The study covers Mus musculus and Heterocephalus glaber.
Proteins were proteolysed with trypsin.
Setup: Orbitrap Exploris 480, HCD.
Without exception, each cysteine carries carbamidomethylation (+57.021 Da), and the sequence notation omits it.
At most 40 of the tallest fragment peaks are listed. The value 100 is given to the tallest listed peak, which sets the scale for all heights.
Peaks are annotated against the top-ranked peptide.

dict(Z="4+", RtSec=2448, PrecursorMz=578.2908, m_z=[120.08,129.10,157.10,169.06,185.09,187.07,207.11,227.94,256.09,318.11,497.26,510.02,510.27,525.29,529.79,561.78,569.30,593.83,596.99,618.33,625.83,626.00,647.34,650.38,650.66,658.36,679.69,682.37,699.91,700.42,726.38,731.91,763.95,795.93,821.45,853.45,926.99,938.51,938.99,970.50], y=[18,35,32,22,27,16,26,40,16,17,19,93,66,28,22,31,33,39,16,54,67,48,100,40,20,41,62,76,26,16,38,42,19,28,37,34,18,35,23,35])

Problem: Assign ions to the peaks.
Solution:
m/z 120.08: immonium F
m/z 157.10: SP-CO internal
m/z 169.06: b(2)-H2O
m/z 185.09: SP internal
m/z 187.07: b(2)
m/z 256.09: b(3)-H2O
m/z 497.26: y(8) 2+
m/z 510.02: y(17) 4+
m/z 510.27: y(17) 4+ M+1
m/z 529.79: y(9)-CH4SO 2+
m/z 561.78: y(9) 2+
m/z 569.30: y(14) 3+
m/z 593.83: y(10)-CH4SO 2+
m/z 618.33: y(15) 3+
m/z 625.83: y(10) 2+
m/z 647.34: y(16) 3+
m/z 650.38: y(11)-CH4SO 2+
m/z 679.69: y(17) 3+
m/z 682.37: y(11) 2+
m/z 699.91: y(12)-CH4SO 2+
m/z 731.91: y(12) 2+
m/z 795.93: y(13) 2+
m/z 821.45: y(14)-CH4SO 2+
m/z 853.45: y(14) 2+
m/z 926.99: y(15) 2+
m/z 938.51: y(16)-CH4SO 2+
m/z 970.50: y(16) 2+

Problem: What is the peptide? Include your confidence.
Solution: EGSPSFDQVIKETTREM(ox)IAR
Certainty: firm
Competing matches: none close